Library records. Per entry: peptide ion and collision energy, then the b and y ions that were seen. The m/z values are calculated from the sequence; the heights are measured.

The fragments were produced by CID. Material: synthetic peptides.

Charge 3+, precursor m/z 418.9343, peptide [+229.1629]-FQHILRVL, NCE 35
307.223 -> 400 <y5^2+>
321.682 -> 770 <b3^2+>
375.753 -> 170 <y6^2+>
377.239 -> 40 <b1>
378.224 -> 300 <b4^2+>
387.271 -> 80 <y3>
500.355 -> 1000 <y4>
505.297 -> 440 <b2>
512.816 -> 40 <b6^2+>
562.351 -> 30 <b7^2+>
613.440 -> 440 <y5>
642.356 -> 380 <b3>
750.498 -> 10 <y6>

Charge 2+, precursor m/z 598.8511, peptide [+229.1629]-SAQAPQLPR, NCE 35
175.119 -> 50 <y1>
272.172 -> 230 <y2>
317.202 -> 300 <b1>
385.256 -> 90 <y3>
388.239 -> 240 <b2>
405.235 -> 40 <y7^2+>
440.754 -> 10 <y8^2+>
513.314 -> 40 <y4>
516.298 -> 660 <b3>
587.335 -> 1000 <b4>
610.367 -> 700 <y5>
681.404 -> 480 <y6>
684.388 -> 40 <b5>
809.463 -> 410 <y7>
812.446 -> 770 <b6>
880.500 -> 560 <y8>
925.530 -> 930 <b7>
1022.583 -> 130 <b8>

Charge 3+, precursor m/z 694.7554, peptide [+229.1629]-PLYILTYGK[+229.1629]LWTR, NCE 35
231.627 -> 41 <y3^2+>
276.167 -> 41 <y2>
288.169 -> 20 <y4^2+>
440.307 -> 326 <b2>
462.246 -> 143 <y3>
466.798 -> 61 <y5^2+>
495.308 -> 143 <y6^2+>
575.330 -> 449 <y4>
576.840 -> 408 <y7^2+>
603.370 -> 1000 <b3>
627.364 -> 347 <y8^2+>
683.906 -> 306 <y9^2+>
716.454 -> 633 <b4>
740.448 -> 551 <y10^2+>
754.468 -> 714 <b9^2+>
811.010 -> 449 <b10^2+>
821.980 -> 796 <y11^2+>
829.539 -> 367 <b5>
878.522 -> 367 <y12^2+>
904.050 -> 204 <b11^2+>
930.586 -> 224 <b6>
932.588 -> 306 <y5>
954.574 -> 898 <b12^2+>
989.609 -> 326 <y6>
1093.650 -> 41 <b7>
1150.671 -> 122 <b8>
1152.673 -> 184 <y7>
1253.720 -> 265 <y8>
1366.804 -> 163 <y9>
1479.889 -> 61 <y10>
1642.952 -> 20 <y11>

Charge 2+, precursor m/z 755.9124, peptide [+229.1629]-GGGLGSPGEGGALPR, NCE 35
272.172 -> 130 <y2>
287.192 -> 70 <b1>
344.213 -> 60 <b2>
385.256 -> 50 <y3>
401.235 -> 210 <b3>
427.230 -> 20 <y9^2+>
456.293 -> 20 <y4>
470.746 -> 10 <y10^2+>
513.314 -> 70 <y5>
514.319 -> 310 <b4>
555.799 -> 20 <y12^2+>
570.336 -> 1000 <y6>
571.340 -> 490 <b5>
612.820 -> 20 <y14^2+>
658.372 -> 790 <b6>
699.378 -> 40 <y7>
812.446 -> 80 <b8>
853.453 -> 850 <y9>
940.485 -> 220 <y10>
941.489 -> 760 <b9>
997.506 -> 590 <y11>
998.510 -> 180 <b10>
1055.532 -> 120 <b11>
1110.590 -> 120 <y12>
1126.569 -> 420 <b12>
1167.612 -> 100 <y13>
1224.633 -> 150 <y14>
1239.653 -> 630 <b13>
1336.706 -> 90 <b14>

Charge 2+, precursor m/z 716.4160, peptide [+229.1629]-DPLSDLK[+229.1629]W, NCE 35
345.197 -> 760 <b1>
442.250 -> 30 <b2>
544.321 -> 40 <y7^2+>
555.334 -> 80 <b3>
562.355 -> 140 <y2>
614.371 -> 740 <b7^2+>
642.366 -> 50 <b4>
675.439 -> 840 <y3>
757.393 -> 790 <b5>
790.466 -> 80 <y4>
870.477 -> 70 <b6>
877.498 -> 150 <y5>
990.582 -> 30 <y6>
1087.635 -> 1000 <y7>

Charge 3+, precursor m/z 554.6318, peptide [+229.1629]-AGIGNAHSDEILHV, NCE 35
255.145 -> 158 <y2>
358.229 -> 11 <b2>
368.229 -> 32 <y3>
425.740 -> 95 <b7^2+>
469.256 -> 116 <b8^2+>
471.313 -> 32 <b3>
475.241 -> 53 <y8^2+>
481.313 -> 32 <y4>
510.759 -> 63 <y9^2+>
526.770 -> 158 <b9^2+>
528.334 -> 63 <b4>
591.291 -> 526 <b10^2+>
610.356 -> 32 <y5>
642.377 -> 105 <b5>
647.833 -> 1000 <b11^2+>
681.344 -> 21 <y13^2+>
704.375 -> 979 <b12^2+>
713.414 -> 232 <b6>
725.383 -> 42 <y6>
772.905 -> 32 <b13^2+>
812.415 -> 158 <y7>
850.473 -> 11 <b7>
949.474 -> 32 <y8>

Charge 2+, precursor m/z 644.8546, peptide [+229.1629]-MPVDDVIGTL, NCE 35
233.150 -> 48 <y2>
290.171 -> 191 <y3>
361.211 -> 95 <b1>
403.255 -> 238 <y4>
557.332 -> 143 <b3>
617.350 -> 952 <y6>
787.386 -> 95 <b5>
886.454 -> 858 <b6>
928.499 -> 95 <y9>
999.538 -> 1000 <b7>
1056.560 -> 238 <b8>

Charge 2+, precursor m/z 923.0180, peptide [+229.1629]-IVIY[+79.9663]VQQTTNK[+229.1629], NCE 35
343.254 -> 780 <b1>
376.276 -> 360 <y1>
442.323 -> 960 <b2>
490.319 -> 340 <y2>
555.407 -> 730 <b3>
591.366 -> 460 <y3>
692.414 -> 700 <y4>
702.360 -> 70 <y9^2+>
751.895 -> 60 <y10^2+>
798.436 -> 550 <b4>
820.473 -> 450 <y5>
897.505 -> 590 <b5>
948.531 -> 580 <y6>
1025.563 -> 570 <b6>
1047.600 -> 520 <y7>
1153.622 -> 440 <b7>
1254.670 -> 70 <b8>
1290.629 -> 620 <y8>
1355.717 -> 20 <b9>
1403.713 -> 1000 <y9>
1469.760 -> 210 <b10>
1502.782 -> 890 <y10>